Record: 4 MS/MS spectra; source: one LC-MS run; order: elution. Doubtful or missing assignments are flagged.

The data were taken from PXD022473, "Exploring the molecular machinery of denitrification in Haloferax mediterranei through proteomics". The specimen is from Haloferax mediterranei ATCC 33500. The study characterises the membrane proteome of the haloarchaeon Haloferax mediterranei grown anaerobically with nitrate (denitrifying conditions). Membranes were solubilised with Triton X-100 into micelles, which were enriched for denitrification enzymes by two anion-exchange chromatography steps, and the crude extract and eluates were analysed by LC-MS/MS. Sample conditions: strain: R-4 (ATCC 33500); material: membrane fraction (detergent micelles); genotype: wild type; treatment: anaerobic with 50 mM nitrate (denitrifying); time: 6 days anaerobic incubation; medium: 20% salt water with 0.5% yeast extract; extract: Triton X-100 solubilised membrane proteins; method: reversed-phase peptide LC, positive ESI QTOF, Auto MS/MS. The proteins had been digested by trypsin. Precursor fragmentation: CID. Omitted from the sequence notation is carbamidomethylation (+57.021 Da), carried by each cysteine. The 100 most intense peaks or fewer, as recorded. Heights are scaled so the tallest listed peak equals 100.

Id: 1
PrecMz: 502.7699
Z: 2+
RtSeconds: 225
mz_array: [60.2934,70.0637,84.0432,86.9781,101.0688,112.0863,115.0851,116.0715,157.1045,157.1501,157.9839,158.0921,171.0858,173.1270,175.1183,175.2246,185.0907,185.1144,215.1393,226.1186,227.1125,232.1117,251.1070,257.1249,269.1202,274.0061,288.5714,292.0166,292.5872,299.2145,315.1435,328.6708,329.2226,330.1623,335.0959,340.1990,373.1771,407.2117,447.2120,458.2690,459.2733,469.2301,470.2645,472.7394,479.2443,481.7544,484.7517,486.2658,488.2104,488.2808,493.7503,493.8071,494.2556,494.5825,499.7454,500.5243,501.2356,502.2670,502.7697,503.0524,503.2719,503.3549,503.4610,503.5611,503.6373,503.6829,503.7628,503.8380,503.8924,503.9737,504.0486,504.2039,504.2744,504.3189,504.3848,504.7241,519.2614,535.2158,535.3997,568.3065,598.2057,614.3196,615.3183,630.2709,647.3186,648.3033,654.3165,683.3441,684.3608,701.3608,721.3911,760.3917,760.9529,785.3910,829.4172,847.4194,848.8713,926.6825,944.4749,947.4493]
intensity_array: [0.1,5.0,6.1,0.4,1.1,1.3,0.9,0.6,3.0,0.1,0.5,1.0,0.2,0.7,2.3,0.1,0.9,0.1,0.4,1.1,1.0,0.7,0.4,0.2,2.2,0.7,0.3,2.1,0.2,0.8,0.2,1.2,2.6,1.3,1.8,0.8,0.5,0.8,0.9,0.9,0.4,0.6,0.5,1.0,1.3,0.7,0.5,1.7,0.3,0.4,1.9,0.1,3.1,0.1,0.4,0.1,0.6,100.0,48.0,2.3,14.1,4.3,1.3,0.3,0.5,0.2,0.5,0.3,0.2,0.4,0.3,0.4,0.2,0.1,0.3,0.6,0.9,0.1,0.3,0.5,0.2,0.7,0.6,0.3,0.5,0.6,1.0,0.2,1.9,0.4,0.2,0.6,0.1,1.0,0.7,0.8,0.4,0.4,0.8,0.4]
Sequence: RSIEQSQR as its M+1 isotope
Confidence: 0.99
PTMs: none | Monoisotopic mass: 1002.5207 Da | Explained intensity: 77%
Fragment matches: 84.04 -> E-H2O immonium, 112.09 -> R-NH3 immonium, 158.09 -> y1-NH3, 175.12 -> y1, 227.11 -> b2-NH3, 329.22 -> a3, 340.20 -> b3-NH3, 373.18 -> y3-NH3, 458.27 -> a4, 459.27 -> a4 isotope, 469.23 -> b4-NH3, 486.27 -> b4, 493.75 -> precursor-NH3^2+, 494.26 -> precursor-NH3^2+ isotope, 502.27 -> precursor^2+, 502.77 -> precursor^2+ isotope, 503.27 -> precursor^2+ 2nd isotope, 614.32 -> b5, 615.32 -> b5 isotope, 630.27 -> y5-NH3, 647.32 -> y5, 683.34 -> b6-H2O, 701.36 -> b6, 760.39 -> y6, 829.42 -> b7, 847.42 -> y7

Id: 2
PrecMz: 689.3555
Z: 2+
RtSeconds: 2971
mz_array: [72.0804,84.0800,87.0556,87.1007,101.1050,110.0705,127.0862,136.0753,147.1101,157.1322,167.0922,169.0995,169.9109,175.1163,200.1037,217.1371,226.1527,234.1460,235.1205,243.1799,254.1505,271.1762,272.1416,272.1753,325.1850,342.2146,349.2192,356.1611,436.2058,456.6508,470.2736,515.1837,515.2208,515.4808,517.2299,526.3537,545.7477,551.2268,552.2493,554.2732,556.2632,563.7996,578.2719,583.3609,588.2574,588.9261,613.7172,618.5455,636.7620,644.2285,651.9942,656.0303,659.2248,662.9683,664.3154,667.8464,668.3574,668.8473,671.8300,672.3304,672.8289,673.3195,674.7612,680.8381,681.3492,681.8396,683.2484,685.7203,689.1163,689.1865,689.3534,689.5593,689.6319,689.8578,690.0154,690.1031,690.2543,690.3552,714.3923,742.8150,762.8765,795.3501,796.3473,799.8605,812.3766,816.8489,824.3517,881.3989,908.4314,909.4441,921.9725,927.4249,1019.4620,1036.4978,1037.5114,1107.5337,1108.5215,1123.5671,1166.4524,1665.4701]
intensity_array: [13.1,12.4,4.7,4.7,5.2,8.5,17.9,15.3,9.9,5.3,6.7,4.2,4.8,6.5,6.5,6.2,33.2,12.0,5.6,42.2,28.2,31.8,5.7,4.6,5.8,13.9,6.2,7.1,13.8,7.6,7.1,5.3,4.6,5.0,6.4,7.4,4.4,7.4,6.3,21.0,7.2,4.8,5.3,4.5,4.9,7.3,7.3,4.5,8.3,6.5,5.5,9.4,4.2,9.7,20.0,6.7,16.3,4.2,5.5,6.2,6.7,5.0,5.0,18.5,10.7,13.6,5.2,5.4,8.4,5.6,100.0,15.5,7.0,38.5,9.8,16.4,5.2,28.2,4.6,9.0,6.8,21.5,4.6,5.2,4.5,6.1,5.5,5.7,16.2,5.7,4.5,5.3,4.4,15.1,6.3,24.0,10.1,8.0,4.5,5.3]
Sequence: K(carb)VAQLMLDSDSK
Confidence: 0.90
PTMs: carbamylation on K1 | Monoisotopic mass: 1376.6970 Da | Precursor error: -0.4 ppm | Explained intensity: 47%
Fragment matches: 72.08 -> V immonium, 84.08 -> K-NH3 immonium, 147.11 -> y1, 200.10 -> int(AQ), 234.15 -> y2, 243.18 -> a2, 254.15 -> b2-NH3, 271.18 -> b2, 325.19 -> b3-NH3, 342.21 -> b3, 436.21 -> y4, 470.27 -> b4, 545.75 -> y10-NH3^2+, 551.23 -> y5, 554.27 -> y10^2+, 583.36 -> b5, 664.32 -> y6, 680.84 -> precursor-NH3^2+, 689.35 -> precursor^2+, 689.86 -> precursor^2+ isotope, 714.39 -> b6, 795.35 -> y7, 796.35 -> y7 isotope, 908.43 -> y8, 1019.46 -> y9-NH3, 1036.50 -> y9, 1107.53 -> y10

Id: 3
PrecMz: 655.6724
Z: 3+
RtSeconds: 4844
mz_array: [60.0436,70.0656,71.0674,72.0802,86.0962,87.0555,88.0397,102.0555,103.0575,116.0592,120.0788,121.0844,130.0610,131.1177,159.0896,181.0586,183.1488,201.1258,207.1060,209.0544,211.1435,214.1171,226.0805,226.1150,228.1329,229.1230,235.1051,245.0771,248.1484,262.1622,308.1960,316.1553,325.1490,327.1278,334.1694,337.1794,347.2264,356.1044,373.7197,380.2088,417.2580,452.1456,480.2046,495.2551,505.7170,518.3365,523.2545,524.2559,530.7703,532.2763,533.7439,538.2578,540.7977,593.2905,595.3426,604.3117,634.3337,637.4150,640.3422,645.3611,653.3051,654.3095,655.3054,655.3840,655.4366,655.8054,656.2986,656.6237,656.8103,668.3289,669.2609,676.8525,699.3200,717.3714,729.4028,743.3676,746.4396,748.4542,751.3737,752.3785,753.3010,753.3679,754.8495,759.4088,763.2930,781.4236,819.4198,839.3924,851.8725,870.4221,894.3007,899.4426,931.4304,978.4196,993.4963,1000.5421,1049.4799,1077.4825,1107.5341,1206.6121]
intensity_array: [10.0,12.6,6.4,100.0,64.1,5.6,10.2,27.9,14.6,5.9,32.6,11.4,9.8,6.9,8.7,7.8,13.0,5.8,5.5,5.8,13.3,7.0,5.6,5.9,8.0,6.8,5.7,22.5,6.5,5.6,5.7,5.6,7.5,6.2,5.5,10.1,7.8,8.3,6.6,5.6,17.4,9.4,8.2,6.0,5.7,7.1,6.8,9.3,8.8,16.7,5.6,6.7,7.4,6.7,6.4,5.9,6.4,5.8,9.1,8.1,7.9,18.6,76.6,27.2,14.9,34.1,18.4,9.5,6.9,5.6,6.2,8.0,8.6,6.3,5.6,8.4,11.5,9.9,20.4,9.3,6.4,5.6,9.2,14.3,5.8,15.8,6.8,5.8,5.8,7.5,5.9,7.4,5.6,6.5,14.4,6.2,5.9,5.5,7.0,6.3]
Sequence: LPPISSWPDNVNLDK(carb)AR
Confidence: 0.90
PTMs: carbamylation on K15 | Monoisotopic mass: 1964.0116 Da | Precursor error: -8.2 ppm | Explained intensity: 31%
Fragment matches: 60.04 -> S immonium, 70.07 -> P immonium, 72.08 -> V immonium, 86.10 -> L/I immonium, 87.06 -> N immonium, 88.04 -> D immonium, 159.09 -> W immonium, 183.15 -> a2, 211.14 -> b2, 308.20 -> b3, 327.13 -> int(PDN), 380.21 -> y6^2+, 417.26 -> y3, 532.28 -> y4, 595.34 -> b6, 645.36 -> y5, 759.41 -> y6, 781.42 -> b7, 993.50 -> b9, 1107.53 -> b10, 1206.61 -> b11

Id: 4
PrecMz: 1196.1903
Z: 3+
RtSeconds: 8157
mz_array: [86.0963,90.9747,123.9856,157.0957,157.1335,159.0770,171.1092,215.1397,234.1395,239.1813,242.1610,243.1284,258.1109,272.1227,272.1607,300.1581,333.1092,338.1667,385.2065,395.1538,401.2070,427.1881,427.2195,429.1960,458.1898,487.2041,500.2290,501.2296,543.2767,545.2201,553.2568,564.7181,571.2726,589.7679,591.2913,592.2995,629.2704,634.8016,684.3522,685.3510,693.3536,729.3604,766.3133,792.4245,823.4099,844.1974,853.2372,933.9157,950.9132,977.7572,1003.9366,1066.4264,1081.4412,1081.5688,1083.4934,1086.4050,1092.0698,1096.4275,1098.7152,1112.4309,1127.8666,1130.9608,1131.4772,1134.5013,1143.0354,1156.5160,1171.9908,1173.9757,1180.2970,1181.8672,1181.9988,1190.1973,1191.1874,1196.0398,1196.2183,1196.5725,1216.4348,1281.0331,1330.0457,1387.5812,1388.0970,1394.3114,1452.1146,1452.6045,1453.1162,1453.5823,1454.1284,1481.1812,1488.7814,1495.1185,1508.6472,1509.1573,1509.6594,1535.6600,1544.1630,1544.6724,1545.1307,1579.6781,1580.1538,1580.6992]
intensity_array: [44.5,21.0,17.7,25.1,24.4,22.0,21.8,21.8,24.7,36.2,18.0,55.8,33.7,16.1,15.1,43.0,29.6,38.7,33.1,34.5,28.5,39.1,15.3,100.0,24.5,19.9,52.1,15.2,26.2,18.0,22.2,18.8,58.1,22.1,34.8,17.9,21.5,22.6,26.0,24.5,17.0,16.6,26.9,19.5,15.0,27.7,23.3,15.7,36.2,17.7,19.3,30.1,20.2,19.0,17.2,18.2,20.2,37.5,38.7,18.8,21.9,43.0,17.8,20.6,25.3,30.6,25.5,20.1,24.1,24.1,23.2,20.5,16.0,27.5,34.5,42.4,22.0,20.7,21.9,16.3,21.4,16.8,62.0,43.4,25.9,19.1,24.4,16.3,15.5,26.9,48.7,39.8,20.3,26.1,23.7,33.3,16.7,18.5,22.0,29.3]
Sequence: ADIEAAIEDVEAVLEDDDASTDELEDVTEDLSK with a sodium ion in place of a proton (+21.982 Da) (unlocalised)
Confidence: 0.40
Close rivals: anything else (confidence 0.60)
Fragment matches: 86.10 -> L/I immonium, 159.08 -> a2, 234.14 -> y2, 272.12 -> int(EAA), 272.16 -> a3, 300.16 -> b3, 385.21 -> int(IEAA), 429.20 -> b4, 500.23 -> b5, 501.23 -> b5 isotope, 553.26 -> b6-H2O, 571.27 -> b6, 591.29 -> y5, 592.30 -> y5 isotope, 684.35 -> b7, 1130.96 -> y20^2+, 1156.52 -> b11, 1171.99 -> y21-NH3^2+, 1190.20 -> precursor-H2O^3+, 1387.58 -> y25^2+, 1452.11 -> y26^2+, 1452.60 -> y26^2+ isotope, 1453.12 -> y26^2+ 2nd isotope, 1508.65 -> y27^2+, 1509.16 -> y27^2+ isotope, 1509.66 -> y27^2+ 2nd isotope, 1535.66 -> y28-NH3^2+, 1544.16 -> y28^2+, 1544.67 -> y28^2+ isotope, 1579.68 -> y29^2+, 1580.70 -> y14